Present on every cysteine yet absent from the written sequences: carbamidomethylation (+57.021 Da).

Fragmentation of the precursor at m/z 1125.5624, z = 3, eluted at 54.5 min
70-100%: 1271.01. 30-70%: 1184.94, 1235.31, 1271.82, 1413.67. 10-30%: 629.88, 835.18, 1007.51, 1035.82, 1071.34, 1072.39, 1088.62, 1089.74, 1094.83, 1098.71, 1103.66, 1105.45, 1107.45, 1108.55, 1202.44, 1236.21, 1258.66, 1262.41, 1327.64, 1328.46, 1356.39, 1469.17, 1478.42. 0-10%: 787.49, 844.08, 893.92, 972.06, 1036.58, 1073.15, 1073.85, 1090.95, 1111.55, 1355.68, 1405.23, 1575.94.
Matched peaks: no assignments
Hits: unidentified

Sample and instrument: Peptides were produced with trypsin as the protease. Instrument and fragmentation method: LTQ Orbitrap Elite, CID. The fragment scans are low resolution (about ±0.5 m/z).